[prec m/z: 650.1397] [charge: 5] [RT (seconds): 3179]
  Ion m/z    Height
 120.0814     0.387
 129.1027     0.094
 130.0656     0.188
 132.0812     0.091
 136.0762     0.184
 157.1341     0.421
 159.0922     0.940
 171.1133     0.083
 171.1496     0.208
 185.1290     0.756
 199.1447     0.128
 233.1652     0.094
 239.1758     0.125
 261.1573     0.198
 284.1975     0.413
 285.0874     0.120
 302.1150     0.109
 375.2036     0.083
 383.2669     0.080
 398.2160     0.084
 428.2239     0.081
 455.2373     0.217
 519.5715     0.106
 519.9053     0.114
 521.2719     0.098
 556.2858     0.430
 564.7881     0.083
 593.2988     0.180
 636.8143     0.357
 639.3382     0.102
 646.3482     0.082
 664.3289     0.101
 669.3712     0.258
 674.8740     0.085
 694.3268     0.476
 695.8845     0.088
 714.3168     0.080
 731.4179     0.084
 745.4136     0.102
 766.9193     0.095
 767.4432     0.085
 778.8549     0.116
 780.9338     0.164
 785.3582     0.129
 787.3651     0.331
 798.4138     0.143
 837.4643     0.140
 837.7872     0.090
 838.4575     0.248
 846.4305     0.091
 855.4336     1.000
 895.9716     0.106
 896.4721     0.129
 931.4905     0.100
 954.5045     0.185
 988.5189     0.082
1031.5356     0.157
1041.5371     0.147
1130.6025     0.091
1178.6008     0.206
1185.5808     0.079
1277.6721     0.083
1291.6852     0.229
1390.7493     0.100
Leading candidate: IAVVGEGREKFGAVFLWDSGSSVGEITGHNK, 99%
Modified residues: none; Calculated mass: 3245.6469 Da; Share of listed intensity explained: 70%; Backbone bonds with an ion: 18 of 30; Protein's organism: Homo sapiens
Peak assignments:
261.1573	y2
398.2160	y3
455.2373	y4
556.2858	y5
669.3712	y6
798.4138	y7
855.4336	y8
428.2239	y8²⁺
954.5045	y9
1041.5371	y10
521.2719	y10²⁺
564.7881	y11²⁺
1185.5808	y12
593.2988	y12²⁺
636.8143	y13²⁺
694.3268	y14²⁺
787.3651	y15²⁺
185.1290	b2
284.1975	b3
383.2669	b4
780.9338	b15²⁺
1031.5356	b19²⁺
931.4905	b27³⁺
129.1027	y1-H2O
778.8549	y15-NH3²⁺
157.1341	a2
171.1133	int AV
171.1496	int VV-CO
199.1447	int VV
302.1150	int WD
375.2036	int FGAV
120.0814	immonium F
159.0922	immonium W

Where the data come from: Sample origin: Homo sapiens. Protease used: trypsin. Precursor fragmentation: HCD.